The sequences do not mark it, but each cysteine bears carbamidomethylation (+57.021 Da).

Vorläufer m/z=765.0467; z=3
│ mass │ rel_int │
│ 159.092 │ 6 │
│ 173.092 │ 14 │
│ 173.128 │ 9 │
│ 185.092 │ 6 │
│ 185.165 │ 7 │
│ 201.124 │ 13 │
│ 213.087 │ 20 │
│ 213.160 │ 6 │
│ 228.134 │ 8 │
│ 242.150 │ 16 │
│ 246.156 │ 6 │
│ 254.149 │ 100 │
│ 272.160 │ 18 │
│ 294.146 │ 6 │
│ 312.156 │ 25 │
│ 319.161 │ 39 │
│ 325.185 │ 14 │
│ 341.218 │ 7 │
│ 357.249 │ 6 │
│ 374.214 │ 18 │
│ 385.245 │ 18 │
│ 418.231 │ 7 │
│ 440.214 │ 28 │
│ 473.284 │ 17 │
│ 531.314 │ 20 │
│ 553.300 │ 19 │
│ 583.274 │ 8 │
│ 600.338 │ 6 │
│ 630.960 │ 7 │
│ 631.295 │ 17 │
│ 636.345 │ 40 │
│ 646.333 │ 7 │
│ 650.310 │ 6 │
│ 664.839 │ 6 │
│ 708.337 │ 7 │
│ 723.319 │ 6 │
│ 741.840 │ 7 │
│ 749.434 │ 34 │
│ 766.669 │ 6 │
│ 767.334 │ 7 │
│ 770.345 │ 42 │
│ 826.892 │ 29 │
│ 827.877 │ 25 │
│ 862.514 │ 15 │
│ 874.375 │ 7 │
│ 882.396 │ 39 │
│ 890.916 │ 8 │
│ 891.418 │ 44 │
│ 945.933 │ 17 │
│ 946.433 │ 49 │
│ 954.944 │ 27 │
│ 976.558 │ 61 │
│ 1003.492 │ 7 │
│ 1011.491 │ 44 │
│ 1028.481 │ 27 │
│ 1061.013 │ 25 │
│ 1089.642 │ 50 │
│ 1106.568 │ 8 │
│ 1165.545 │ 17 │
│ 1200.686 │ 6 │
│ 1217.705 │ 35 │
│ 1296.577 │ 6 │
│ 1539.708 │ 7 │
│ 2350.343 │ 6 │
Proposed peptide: ATVLQQLGWMHHNMDLVGDK 99%
Calculated mass: 2292.1143 Da; Backbone bonds with an ion: 15 of 19; From protein: Histone demethylase UTY (UTY, O14607); Location: 240-259; Taxon: Homo sapiens; Observed mass: 2292.118 Da; Order taken from the database: A1-T2, N13-M14, G18-K20
Peaks accounted for: [(159.092, "immonium W"), (173.092, "b2"), (173.128, "int. TV-CO"), (185.165, "int. VL-CO"), (201.124, "int. TV"), (213.160, "int. VL"), (242.150, "int. LQ"), (254.149, "b3-H2O"), (272.160, "b3"), (319.161, "y3"), (341.218, "int. VLQ"), (357.249, "a4"), (385.245, "b4"), (418.231, "y4"), (531.314, "y5"), (583.274, "y10^2+"), (646.333, "y6"), (741.840, "y12^2+"), (770.345, "y13^2+"), (826.892, "y14^2+"), (882.396, "y15-NH3^2+"), (890.916, "y15^2+"), (891.418, "y8"), (945.933, "y16-H2O^2+"), (946.433, "y16-NH3^2+"), (954.944, "y16^2+"), (1011.491, "y17^2+"), (1028.481, "y9"), (1061.013, "y18^2+"), (1165.545, "y10"), (1296.577, "y11")]

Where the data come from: organism=Homo sapiens. Conditions of this sample: material: peripheral blood mononuclear cell nuclear extract; treatment: none (nuclear proteome); extract: nuclear extract, FASP digest; method: label-free, SAX fractionation; fraction: SAX pH 5. The proteins were cleaved with trypsin. Tandem mass spectra were obtained by HCD.